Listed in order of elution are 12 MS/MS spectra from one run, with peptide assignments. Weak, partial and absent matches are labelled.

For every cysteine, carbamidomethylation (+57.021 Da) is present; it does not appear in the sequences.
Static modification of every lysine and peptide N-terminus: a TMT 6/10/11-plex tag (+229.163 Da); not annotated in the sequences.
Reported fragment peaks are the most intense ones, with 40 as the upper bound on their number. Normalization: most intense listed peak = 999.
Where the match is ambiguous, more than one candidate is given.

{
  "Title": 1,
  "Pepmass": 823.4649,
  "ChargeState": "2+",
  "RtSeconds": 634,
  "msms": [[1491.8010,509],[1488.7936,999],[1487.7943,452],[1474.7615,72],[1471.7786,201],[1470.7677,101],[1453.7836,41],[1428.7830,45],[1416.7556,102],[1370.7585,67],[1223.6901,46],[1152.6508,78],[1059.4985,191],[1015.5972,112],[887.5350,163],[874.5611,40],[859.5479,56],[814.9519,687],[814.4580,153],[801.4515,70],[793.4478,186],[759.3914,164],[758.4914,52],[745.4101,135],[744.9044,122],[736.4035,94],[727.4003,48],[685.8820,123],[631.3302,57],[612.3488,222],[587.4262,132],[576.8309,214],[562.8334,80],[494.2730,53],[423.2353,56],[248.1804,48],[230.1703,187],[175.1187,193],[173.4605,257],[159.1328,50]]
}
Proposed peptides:
1. KGNEQHAFTR	confident
Ions assigned: 175.1187 [y1]; 423.2353 [y3]; 494.2730 [y4]; 631.3302 [y5]; 759.3914 [y6]; 1059.4985 [y9]; 587.4262 [b1]; 758.4914 [b3]; 887.5350 [b4]; 1015.5972 [b5]; 1152.6508 [b6]; 576.8309 [b6++]; 1223.6901 [b7]; 612.3488 [b7++]; 1370.7585 [b8]; 685.8820 [b8++]; 736.4035 [b9++]; 1453.7836 [b9-H2O]; 727.4003 [b9-H2O++]; 814.4580 [precursor-H2O++]; 814.9519 [precursor-NH3++]; 230.1703 [cleaved tag]

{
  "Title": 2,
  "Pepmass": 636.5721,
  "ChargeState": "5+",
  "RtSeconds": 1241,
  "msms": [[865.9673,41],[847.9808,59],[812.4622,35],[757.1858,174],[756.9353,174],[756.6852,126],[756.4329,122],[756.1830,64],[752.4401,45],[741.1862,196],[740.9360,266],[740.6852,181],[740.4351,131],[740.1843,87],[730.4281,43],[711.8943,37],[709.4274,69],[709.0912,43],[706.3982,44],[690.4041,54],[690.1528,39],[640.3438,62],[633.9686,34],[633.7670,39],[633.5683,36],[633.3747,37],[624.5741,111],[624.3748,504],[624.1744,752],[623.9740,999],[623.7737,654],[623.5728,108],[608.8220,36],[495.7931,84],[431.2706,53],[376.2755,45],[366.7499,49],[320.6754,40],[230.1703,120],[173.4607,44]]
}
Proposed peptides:
1. ELKPTKPM[+15.9949]QFLGDEETVRK	probable
Ions assigned: 376.2755 [y1]; 366.7499 [y4++]; 431.2706 [y5++]; 495.7931 [y6++]; 711.8943 [y10++]; 730.4281 [b13+++]; 623.7737 [precursor-CH4SO^5]; 230.1703 [cleaved tag]; 623.9740 [precursor-CH4SO^5 isotope]; 624.1744 [precursor-CH4SO^5 2nd isotope]; 624.3748 [precursor-CH4SO^5 3rd isotope]

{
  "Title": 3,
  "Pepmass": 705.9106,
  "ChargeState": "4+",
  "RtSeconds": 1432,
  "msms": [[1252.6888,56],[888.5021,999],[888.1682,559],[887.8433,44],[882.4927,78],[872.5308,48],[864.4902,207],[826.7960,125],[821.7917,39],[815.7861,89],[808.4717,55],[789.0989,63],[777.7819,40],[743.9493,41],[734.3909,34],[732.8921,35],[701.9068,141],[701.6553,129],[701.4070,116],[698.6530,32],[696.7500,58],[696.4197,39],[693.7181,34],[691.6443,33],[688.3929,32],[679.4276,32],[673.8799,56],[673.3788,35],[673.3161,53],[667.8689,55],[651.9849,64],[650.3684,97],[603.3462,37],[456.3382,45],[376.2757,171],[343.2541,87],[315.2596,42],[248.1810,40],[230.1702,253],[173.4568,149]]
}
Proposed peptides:
1. IISSIEQKEENKGGEDK	confident
Ions assigned: 376.2757 [y1]; 734.3909 [y5]; 603.3462 [y7++]; 667.8689 [y8++]; 650.3684 [y11+++]; 789.0989 [y15+++]; 826.7960 [y16+++]; 343.2541 [b1]; 456.3382 [b2]; 872.5308 [b6]; 679.4276 [b8++]; 743.9493 [b9++]; 808.4717 [b10++]; 696.4197 [b12+++]; 815.7861 [b16+++]; 315.2596 [a1]; 701.4070 [precursor-H2O++++]; 701.6553 [precursor-NH3++++]; 230.1702 [cleaved tag]; 696.7500 [b12+++ isotope]; 701.9068 [precursor-NH3++++ isotope]

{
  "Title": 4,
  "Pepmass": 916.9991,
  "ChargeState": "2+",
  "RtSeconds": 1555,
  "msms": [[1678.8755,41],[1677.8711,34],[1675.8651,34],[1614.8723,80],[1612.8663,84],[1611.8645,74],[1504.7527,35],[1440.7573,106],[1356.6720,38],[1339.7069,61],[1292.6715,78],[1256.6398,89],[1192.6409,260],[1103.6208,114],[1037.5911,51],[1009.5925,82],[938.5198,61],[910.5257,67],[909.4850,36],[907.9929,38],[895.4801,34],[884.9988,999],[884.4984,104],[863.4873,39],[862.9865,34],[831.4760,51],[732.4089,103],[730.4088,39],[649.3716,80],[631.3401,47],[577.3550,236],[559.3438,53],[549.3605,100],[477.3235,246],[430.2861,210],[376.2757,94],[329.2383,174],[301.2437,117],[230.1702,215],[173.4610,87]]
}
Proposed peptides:
1. VTFPTYVM[+15.9949]GDTK	confident
Ions assigned: 376.2757 [y1]; 477.3235 [y2]; 649.3716 [y4]; 895.4801 [y6]; 1256.6398 [y9]; 1504.7527 [y11]; 329.2383 [b1]; 430.2861 [b2]; 577.3550 [b3]; 938.5198 [b6]; 1037.5911 [b7]; 1356.6720 [b10]; 732.4089 [y5-CH4SO]; 831.4760 [y6-CH4SO]; 1192.6409 [y9-CH4SO]; 1339.7069 [y10-CH4SO]; 1440.7573 [y11-CH4SO]; 559.3438 [b3-H2O]; 1292.6715 [b10-CH4SO]; 301.2437 [a1]; 549.3605 [a3]; 910.5257 [a6]; 1009.5925 [a7]; 884.9988 [precursor-CH4SO++]; 907.9929 [precursor-H2O++]; 230.1702 [cleaved tag]

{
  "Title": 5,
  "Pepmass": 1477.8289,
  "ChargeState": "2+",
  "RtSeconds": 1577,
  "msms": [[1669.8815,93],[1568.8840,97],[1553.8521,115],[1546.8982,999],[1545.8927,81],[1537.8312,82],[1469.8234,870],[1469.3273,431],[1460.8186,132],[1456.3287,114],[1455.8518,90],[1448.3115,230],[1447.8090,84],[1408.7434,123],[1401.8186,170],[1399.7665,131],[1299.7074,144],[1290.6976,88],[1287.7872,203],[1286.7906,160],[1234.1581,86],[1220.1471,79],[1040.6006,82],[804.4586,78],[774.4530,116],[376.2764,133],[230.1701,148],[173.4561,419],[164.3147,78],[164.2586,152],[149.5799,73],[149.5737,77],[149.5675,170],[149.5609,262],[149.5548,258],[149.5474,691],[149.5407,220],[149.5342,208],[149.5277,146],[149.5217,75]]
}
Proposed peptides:
1. IVSRPEELREDDVGTGAGLLEIK	possible
Ions assigned: 376.2764 [y1]; 1286.7906 [y11]; 1401.8186 [y12]; 1040.6006 [b7]; 1553.8521 [b11]; 1469.3273 [precursor-NH3++]; 230.1701 [cleaved tag]; 1287.7872 [y11 isotope]; 1469.8234 [precursor-NH3++ isotope]

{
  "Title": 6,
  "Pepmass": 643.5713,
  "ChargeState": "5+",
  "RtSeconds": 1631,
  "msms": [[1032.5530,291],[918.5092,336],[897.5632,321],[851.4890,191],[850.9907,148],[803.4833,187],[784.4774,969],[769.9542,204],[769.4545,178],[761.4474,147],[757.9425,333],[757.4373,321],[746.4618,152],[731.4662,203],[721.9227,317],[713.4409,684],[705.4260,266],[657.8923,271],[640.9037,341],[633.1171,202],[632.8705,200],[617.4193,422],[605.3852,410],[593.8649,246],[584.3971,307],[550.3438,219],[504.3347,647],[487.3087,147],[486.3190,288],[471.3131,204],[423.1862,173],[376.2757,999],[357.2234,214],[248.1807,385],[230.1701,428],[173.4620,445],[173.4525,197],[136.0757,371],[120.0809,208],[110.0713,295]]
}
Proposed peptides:
1. KGIVDQSQQAYQEAFEISKK	confident
Ions assigned: 376.2757 [y1]; 605.3852 [y6++]; 640.9037 [y7++]; 705.4260 [y8++]; 769.4545 [y9++]; 850.9907 [y10++]; 486.3190 [b5++]; 550.3438 [b6++]; 593.8649 [b7++]; 657.8923 [b8++]; 721.9227 [b9++]; 757.4373 [b10++]; 120.0809 [imm F]; 136.0757 [imm Y]; 230.1701 [cleaved tag]; 757.9425 [b10++ isotope]; 769.9542 [y9++ isotope]; 851.4890 [y10++ isotope]

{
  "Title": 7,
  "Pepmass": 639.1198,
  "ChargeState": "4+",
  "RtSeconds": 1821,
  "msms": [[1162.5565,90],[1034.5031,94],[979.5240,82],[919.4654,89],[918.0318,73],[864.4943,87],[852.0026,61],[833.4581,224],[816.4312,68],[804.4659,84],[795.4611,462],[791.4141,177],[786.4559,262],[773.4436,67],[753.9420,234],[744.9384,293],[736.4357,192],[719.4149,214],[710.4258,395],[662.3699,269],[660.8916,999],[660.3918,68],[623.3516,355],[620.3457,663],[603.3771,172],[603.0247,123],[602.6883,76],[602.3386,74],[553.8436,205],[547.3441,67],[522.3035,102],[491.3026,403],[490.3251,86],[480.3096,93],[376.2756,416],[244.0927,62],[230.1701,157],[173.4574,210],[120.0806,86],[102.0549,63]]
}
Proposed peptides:
1. KVICFVDVSTLNVEDK	confident
Ions assigned: 376.2756 [y1]; 491.3026 [y2]; 620.3457 [y3]; 719.4149 [y4]; 833.4581 [y5]; 480.3096 [b4++]; 553.8436 [b5++]; 603.3771 [b6++]; 660.8916 [b7++]; 710.4258 [b8++]; 753.9420 [b9++]; 804.4659 [b10++]; 918.0318 [b12++]; 602.3386 [y3-H2O]; 816.4312 [y5-NH3]; 744.9384 [b9-H2O++]; 795.4611 [b10-H2O++]; 852.0026 [b11-H2O++]; 102.0549 [imm E]; 120.0806 [imm F]; 230.1701 [cleaved tag]

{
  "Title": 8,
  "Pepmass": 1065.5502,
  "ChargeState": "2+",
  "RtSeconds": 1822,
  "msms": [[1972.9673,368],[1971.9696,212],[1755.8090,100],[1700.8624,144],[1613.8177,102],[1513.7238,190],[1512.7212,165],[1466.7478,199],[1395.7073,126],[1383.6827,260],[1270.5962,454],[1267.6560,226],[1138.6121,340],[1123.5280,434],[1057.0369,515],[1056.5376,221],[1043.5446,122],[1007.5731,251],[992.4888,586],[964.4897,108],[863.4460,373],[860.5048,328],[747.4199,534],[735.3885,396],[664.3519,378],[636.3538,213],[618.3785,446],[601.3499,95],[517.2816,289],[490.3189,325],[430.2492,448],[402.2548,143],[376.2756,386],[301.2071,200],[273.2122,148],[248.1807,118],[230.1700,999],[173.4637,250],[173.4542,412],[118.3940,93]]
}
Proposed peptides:
1. AESFAQEMFIEQNK	confident
Ions assigned: 376.2756 [y1]; 490.3189 [y2]; 618.3785 [y3]; 747.4199 [y4]; 860.5048 [y5]; 1007.5731 [y6]; 1138.6121 [y7]; 1267.6560 [y8]; 1395.7073 [y9]; 1466.7478 [y10]; 1613.8177 [y11]; 1700.8624 [y12]; 301.2071 [b1]; 430.2492 [b2]; 517.2816 [b3]; 664.3519 [b4]; 735.3885 [b5]; 863.4460 [b6]; 992.4888 [b7]; 1123.5280 [b8]; 1270.5962 [b9]; 1383.6827 [b10]; 1512.7212 [b11]; 601.3499 [y3-NH3]; 273.2122 [a1]; 402.2548 [a2]; 636.3538 [a4]; 964.4897 [a7]; 1056.5376 [precursor-H2O++]; 1057.0369 [precursor-NH3++]; 230.1700 [cleaved tag]; 1513.7238 [b11 isotope]

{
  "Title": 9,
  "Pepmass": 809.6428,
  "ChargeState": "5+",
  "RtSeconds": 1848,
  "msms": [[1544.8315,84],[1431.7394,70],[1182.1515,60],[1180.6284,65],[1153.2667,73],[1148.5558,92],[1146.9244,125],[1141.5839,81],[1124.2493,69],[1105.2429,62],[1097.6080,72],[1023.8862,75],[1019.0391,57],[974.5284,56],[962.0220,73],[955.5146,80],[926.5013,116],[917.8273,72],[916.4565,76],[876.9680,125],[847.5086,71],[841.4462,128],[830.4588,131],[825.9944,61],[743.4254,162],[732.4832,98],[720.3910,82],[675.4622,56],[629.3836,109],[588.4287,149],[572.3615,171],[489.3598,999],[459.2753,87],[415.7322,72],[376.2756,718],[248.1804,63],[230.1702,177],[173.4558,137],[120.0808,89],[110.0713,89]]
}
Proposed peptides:
1. QTIGNSCGTIGLIHAVANNQDKLGFEDGSVLK	confident
Ions assigned: 376.2756 [y1]; 489.3598 [y2]; 588.4287 [y3]; 675.4622 [y4]; 732.4832 [y5]; 847.5086 [y6]; 825.9944 [y11++]; 1182.1515 [y18++]; 459.2753 [b2]; 572.3615 [b3]; 629.3836 [b4]; 743.4254 [b5]; 830.4588 [b6]; 1148.5558 [b9]; 1431.7394 [b12]; 1544.8315 [b13]; 841.4462 [b14++]; 876.9680 [b15++]; 926.5013 [b16++]; 962.0220 [b17++]; 1019.0391 [b18++]; 917.8273 [b22+++]; 955.5146 [b23+++]; 974.5284 [b24+++]; 110.0713 [imm H]; 120.0808 [imm F]; 230.1702 [cleaved tag]

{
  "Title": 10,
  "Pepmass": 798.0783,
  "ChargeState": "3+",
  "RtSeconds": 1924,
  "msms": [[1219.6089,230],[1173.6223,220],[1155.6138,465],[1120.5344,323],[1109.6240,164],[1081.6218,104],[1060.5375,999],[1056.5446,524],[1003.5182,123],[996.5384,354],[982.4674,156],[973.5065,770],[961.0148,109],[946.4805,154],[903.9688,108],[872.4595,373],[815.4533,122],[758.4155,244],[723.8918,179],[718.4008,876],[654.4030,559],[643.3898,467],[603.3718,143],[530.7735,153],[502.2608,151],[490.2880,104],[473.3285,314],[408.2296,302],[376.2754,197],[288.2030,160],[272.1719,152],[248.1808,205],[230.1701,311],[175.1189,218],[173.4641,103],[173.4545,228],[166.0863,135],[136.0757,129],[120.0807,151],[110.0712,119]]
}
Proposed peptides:
1. M[+15.9949]LLDPMGGIVM[+15.9949]TNDGNAILR	confident
Ions assigned: 175.1189 [y1]; 288.2030 [y2]; 643.3898 [y6]; 758.4155 [y7]; 872.4595 [y8]; 973.5065 [y9]; 1120.5344 [y10]; 1219.6089 [y11]; 490.2880 [b2]; 603.3718 [b3]; 718.4008 [b4]; 815.4533 [b5]; 1003.5182 [b7]; 1060.5375 [b8]; 1173.6223 [b9]; 1056.5446 [y10-CH4SO]; 654.4030 [b4-CH4SO]; 996.5384 [b8-CH4SO]; 1109.6240 [b9-CH4SO]; 1155.6138 [b9-H2O]; 230.1701 [cleaved tag]

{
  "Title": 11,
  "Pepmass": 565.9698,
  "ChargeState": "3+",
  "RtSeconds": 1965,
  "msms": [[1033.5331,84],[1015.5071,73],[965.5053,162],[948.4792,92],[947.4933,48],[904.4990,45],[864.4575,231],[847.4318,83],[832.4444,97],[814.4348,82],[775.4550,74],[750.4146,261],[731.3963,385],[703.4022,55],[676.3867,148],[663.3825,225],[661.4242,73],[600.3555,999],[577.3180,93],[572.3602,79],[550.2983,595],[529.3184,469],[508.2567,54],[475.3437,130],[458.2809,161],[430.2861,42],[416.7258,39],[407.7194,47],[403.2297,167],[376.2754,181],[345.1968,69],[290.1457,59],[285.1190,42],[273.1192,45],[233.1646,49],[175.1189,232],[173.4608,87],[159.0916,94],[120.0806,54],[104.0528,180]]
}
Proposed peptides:
1. DIAAMTNSLFIDR	confident
Ions assigned: 175.1189 [y1]; 290.1457 [y2]; 403.2297 [y3]; 550.2983 [y4]; 663.3825 [y5]; 750.4146 [y6]; 864.4575 [y7]; 965.5053 [y8]; 345.1968 [b1]; 458.2809 [b2]; 529.3184 [b3]; 600.3555 [b4]; 731.3963 [b5]; 832.4444 [b6]; 273.1192 [y2-NH3]; 847.4318 [y7-NH3]; 947.4933 [y8-H2O]; 948.4792 [y8-NH3]; 814.4348 [b6-H2O]; 1015.5071 [b8-H2O]; 430.2861 [a2]; 572.3602 [a4]; 703.4022 [a5]; 104.0528 [imm M]; 120.0806 [imm F]
Likely also present: EAFVVEEWVK (3+), giving 376.2754 [y1]; 475.3437 [y2]; 577.3180 [b3]; 661.4242 [y3]; 676.3867 [b4]; 775.4550 [b5]; 904.4990 [b6]

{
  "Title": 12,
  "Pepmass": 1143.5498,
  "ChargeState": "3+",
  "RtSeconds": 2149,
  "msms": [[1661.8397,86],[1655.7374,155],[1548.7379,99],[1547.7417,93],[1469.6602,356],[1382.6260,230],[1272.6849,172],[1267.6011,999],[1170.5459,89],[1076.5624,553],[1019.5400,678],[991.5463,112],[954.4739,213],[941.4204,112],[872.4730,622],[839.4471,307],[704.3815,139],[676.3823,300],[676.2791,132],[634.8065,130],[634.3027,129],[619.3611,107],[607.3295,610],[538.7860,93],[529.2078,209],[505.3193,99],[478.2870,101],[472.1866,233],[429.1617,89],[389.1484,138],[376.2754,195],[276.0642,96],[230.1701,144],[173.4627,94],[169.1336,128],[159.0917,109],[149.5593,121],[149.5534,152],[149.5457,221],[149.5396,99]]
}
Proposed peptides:
1. FTEPPAFGPVCDLLWSDPSEDYGNEK	confident
Ions assigned: 376.2754 [y1]; 505.3193 [y2]; 619.3611 [y3]; 676.3823 [y4]; 839.4471 [y5]; 954.4739 [y6]; 1170.5459 [y8]; 1267.6011 [y9]; 634.3027 [y9++]; 1382.6260 [y10]; 1469.6602 [y11]; 1655.7374 [y12]; 478.2870 [b2]; 607.3295 [b3]; 704.3815 [b4]; 872.4730 [b6]; 1019.5400 [b7]; 1076.5624 [b8]; 1272.6849 [b10]; 1547.7417 [b12]; 991.5463 [a7]; 276.0642 [int CD]; 389.1484 [int CDL]; 429.1617 [int DPSE]; 472.1866 [int PVCD]; 159.0917 [imm W]; 230.1701 [cleaved tag]; 634.8065 [y9++ isotope]; 1548.7379 [b12 isotope]

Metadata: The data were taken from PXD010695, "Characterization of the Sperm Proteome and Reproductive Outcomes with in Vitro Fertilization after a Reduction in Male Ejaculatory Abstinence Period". The specimen is from Homo sapiens. Conditions of this sample: material: sperm from semen; clinical group: normal. Digestion of the proteins employed trypsin. Spectra from Orbitrap Fusion, fragmentation method HCD.